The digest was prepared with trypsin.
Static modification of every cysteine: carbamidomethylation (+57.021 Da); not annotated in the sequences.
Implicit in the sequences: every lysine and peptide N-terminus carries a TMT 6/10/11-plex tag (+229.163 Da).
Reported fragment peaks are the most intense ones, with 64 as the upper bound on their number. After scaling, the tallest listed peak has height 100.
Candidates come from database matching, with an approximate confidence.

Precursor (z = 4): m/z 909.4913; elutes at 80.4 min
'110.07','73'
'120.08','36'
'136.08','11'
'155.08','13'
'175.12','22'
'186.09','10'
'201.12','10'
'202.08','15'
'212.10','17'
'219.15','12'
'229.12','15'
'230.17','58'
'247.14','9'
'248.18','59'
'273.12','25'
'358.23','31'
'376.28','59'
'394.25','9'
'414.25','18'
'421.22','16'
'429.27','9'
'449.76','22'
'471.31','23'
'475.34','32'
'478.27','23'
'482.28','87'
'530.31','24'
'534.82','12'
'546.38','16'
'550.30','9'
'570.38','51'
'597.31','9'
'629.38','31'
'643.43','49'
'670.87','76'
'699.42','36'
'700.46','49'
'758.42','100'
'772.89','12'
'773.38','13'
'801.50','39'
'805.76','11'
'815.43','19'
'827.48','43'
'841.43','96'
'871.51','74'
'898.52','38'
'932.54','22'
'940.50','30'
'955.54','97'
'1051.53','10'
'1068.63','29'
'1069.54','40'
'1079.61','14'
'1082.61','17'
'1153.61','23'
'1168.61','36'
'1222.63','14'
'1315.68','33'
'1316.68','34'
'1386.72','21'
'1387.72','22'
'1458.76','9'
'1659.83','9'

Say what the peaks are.
376.28 = y1, 475.34 = y2, 546.38 = y3, 643.43 = y4, 700.46 = y5, 801.50 = y6, 932.54 = y7, 1079.61 = y8, 1051.53 = y16^2+, 358.23 = b1, 429.27 = b2, 530.31 = b3, 629.38 = b4, 758.42 = b5, 871.51 = b6, 1082.61 = b9, 1153.61 = b19^2+, 212.10 = int PGG, 550.30 = int PGGPLQ, 110.07 = immonium H, 120.08 = immonium F, 230.17 = cleaved tag

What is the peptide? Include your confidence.
#1 QATVELPGGPLQIEWREDGHLFMTGPAVK: almost certain
Likely interfering peptide: QLVEQAGISNAAFVEVPFDHLGR/3 at m/z 909.49, with 175.12 = y1, 471.31 = b2, 482.28 = y4, 570.38 = b3, 597.31 = y5, 699.42 = b4, 827.48 = b5, 841.43 = y7, 898.52 = b6, 940.50 = y8, 955.54 = b7, 1068.63 = b8, 1069.54 = y9, 1168.61 = y10, 1315.68 = y11, 1386.72 = y12